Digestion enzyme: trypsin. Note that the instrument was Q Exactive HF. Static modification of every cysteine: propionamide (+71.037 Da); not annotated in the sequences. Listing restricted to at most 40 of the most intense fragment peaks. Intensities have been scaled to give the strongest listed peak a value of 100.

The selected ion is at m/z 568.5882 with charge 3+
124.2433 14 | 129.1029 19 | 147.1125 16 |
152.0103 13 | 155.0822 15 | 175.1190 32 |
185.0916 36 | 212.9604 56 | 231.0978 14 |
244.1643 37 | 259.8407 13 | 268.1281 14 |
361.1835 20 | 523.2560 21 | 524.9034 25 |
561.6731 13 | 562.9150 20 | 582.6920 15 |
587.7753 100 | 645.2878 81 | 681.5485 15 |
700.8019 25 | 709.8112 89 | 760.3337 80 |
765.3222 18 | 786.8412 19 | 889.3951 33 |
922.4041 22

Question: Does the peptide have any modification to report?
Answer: Yes. Present: acetylation on the N-terminus.

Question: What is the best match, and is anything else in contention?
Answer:
- (+42.01)-AATEDERPTGSGEGER (prob. 99%)

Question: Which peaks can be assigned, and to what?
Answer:
587.7753	y11^2
709.8112	y13^2
645.2878	y12^2
760.3337	y14^2
185.0916	b2
889.3951	y9
175.1190	y1
700.8019	b14^2
523.2560	y10^2
361.1835	y3
562.9150	precursor-NH3^3
786.8412	y15-H2O^2
765.3222	b15^2
268.1281	b3-H2O
231.0978	TE internal